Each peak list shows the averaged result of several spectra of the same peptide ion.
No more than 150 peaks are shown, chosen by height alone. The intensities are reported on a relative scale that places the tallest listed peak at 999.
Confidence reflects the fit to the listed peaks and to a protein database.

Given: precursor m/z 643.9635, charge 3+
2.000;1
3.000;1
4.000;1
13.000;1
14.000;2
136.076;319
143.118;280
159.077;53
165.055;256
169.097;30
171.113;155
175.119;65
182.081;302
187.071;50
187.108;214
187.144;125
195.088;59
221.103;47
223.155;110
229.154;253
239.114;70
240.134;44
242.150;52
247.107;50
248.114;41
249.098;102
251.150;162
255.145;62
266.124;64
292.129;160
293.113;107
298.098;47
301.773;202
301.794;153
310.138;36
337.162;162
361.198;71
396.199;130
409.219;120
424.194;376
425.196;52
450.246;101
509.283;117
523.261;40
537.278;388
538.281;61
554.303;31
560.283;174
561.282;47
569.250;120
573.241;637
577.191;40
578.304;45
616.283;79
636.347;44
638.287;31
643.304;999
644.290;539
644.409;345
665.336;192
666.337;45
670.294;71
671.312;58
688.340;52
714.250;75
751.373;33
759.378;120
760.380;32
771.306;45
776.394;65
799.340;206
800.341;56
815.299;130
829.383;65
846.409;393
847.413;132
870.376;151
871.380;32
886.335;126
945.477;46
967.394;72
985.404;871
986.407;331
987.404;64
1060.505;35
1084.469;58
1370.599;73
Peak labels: [(182.081, "y1 +Y"), (310.138, "y2 +Q"), (560.283, "y4 +HI"), (688.340, "y5 +Q"), (759.378, "y6 +A"), (846.409, "y7 +S"), (945.477, "y8 +V"), (1060.505, "y9 +D"), (171.113, "b2 +VA"), (409.219, "b4 +TH"), (569.250, "b5 +C(cam)"), (670.294, "b6 +T"), (799.340, "b7 +E"), (870.376, "b8 +A"), (985.404, "b9 +D"), (1084.469, "b10 +V"), (1370.599, "b13 +SAQ"), (292.129, "y2-H2O"), (293.113, "y2-NH3"), (671.312, "y5-NH3"), (829.383, "y7-NH3"), (967.394, "b9-H2O"), (143.118, "a2"), (638.287, "parent-NH3+++"), (159.077, "SA internal"), (169.097, "VS-H2O internal"), (187.071, "AD internal"), (187.108, "VS internal"), (221.103, "TH-H2O internal"), (223.155, "HI-CO internal"), (239.114, "TH internal"), (242.150, "IQ internal"), (251.150, "HI internal"), (266.124, "QH internal"), (298.098, "HC(cam) internal"), (337.162, "AQH internal"), (424.194, "SAQH internal"), (450.246, "AQHI internal"), (136.076, "imm(Y)"), (425.196, "SAQH internal M+1"), (561.282, "y4 M+1"), (760.380, "y6 M+1"), (800.341, "b7 M+1"), (847.413, "y7 M+1"), (871.380, "b8 M+1"), (986.407, "b9 M+1"), (987.404, "b9 M+2")]
Peptide call: VATHC(cam)TEADVSAQHIQY (near certain, 99%)
Modifications: carbamidomethylation on C5 | Molecular formula: C81H124N24O29S | Calculated monoisotopic mass: 1928.8687 Da | Explained intensity: 53% | Bonds covered: 13 of 16 | Protein: 4-hydroxy-2-oxovalerate aldolase (mhpE, P51020) | Organism: Escherichia coli

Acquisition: Biological source: Escherichia coli. MS2 fragmentation method: HCD.